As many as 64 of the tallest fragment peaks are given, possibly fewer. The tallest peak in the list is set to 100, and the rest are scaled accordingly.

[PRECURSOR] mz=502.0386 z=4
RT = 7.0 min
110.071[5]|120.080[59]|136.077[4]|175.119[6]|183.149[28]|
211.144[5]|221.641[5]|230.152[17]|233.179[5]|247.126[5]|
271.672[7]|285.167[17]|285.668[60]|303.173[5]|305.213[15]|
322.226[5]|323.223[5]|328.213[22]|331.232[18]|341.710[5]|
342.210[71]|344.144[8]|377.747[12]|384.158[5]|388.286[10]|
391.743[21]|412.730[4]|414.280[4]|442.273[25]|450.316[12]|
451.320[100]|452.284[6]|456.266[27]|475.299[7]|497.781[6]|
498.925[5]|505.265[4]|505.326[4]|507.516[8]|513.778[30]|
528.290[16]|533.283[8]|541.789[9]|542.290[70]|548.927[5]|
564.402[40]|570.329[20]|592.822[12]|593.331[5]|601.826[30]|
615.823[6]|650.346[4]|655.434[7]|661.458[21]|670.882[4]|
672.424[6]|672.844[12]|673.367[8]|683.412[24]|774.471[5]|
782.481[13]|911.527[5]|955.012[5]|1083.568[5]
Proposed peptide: (+304.21)-HQLVEDGFNPLK(+304.21)
ID confidence: 0.99
Modified residues: a TMTpro tag on the N-terminus and a TMTpro tag on K12; Elemental formula: C79[13C]14H147N19[15N]4O25; Calculated mass: 2004.1290 Da; Bond coverage: 11 of 11; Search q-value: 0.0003; Protein match: Long-chain fatty acid transport protein 6 (SLC27A6, Q9Y2P4); Residues: 575-586
Matched peaks: 451.320 y1, 342.210 b3 2+, 542.290 b7 2+, 285.668 b2 2+, 120.080 immonium F, 564.402 y2, 513.778 b6 2+, 183.149 int PL-CO, 456.266 b5 2+, 442.273 b1, 683.412 b3, 391.743 b4 2+, 661.458 y3, 570.329 b2, 331.232 y3 2+, 305.213 whole tag, 782.481 b4, 672.844 b9 2+, 533.283 b7-H2O 2+, 344.144 int VED, 615.823 b8 2+, 497.781 p-NH3 4+, 211.144 int PL, 221.641 b1 2+, 1083.568 b7, 911.527 b5, 110.071 immonium H, 414.280 a1, 505.265 b6-NH3 2+

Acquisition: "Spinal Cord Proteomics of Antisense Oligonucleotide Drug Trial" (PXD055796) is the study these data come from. Biological source: Homo sapiens. Recorded for this sample: run type: fraction series; material: spinal cord tissue; extract: high-pH reversed-phase peptide fraction; fraction: 87. The enzyme used for digestion was trypsin. The measurements used Orbitrap Astral as the mass spectrometer and HCD for fragmentation.